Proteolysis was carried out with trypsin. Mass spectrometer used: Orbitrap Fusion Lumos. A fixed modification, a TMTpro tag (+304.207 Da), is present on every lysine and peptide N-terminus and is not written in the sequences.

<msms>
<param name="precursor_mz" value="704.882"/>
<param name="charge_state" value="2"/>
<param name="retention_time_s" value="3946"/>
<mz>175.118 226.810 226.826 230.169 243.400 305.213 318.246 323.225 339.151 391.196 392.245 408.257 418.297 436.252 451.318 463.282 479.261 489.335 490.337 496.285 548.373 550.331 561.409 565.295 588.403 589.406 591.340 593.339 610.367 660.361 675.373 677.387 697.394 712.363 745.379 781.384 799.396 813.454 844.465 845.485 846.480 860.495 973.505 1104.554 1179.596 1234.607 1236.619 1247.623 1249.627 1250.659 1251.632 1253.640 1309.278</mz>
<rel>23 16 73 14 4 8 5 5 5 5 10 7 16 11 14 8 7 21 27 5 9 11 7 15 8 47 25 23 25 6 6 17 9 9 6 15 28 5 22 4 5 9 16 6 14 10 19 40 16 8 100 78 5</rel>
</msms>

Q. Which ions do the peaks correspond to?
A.
m/z 175.118: y1
m/z 305.213: tag ion
m/z 408.257: a1
m/z 436.252: b1
m/z 496.285: y4-NH3
m/z 565.295: b2
m/z 593.339: y5-NH3
m/z 610.367: y5
m/z 697.394: y6
m/z 712.363: b3
m/z 781.384: b4-H2O
m/z 799.396: b4
m/z 844.465: y7
m/z 973.505: y8

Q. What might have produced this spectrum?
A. MEFSPPLQR (prob. 99%)

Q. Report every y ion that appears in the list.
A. y1, y5, y6, y7 and y8.

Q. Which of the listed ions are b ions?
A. b1, b2, b3 and b4.

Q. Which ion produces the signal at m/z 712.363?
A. The peak at m/z 712.363 belongs to b3, i.e. the first 3 residues (MEF), charge 1+.